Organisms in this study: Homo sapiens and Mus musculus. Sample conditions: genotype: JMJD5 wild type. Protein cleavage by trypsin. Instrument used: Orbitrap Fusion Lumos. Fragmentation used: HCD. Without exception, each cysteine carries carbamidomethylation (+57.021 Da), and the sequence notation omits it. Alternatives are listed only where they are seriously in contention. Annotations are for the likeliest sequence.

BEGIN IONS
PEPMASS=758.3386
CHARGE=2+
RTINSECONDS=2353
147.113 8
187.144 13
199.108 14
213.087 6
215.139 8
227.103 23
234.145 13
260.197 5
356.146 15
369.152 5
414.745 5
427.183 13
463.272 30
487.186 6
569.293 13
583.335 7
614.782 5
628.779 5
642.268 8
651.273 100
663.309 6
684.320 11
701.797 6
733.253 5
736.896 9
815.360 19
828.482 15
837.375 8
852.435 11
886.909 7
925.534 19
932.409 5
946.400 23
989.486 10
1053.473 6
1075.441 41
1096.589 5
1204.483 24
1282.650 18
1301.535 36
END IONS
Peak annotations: {"y11 2+": 651.273, "y9": 1075.441, "y11": 1301.535, "y10": 1204.483, "internal PE": 227.103, "y8": 946.400, "y7": 815.360, "internal PEE": 356.146, "internal TP": 199.108, "a2": 187.144, "y5": 569.293, "y6": 684.320, "b2": 215.139, "y1": 147.113, "y11-H2O 2+": 642.268, "internal PEEM": 487.186, "y12 2+": 701.797, "internal PEEMMD": 733.253}
Suggested sequence: LTPEEMMDSSTFK
Assignment confidence: secure, 99%
Alternative assignments: none
Mods: none; Share of listed intensity explained: 63%; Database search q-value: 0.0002; Order not fixed by the main ion series: S9-F12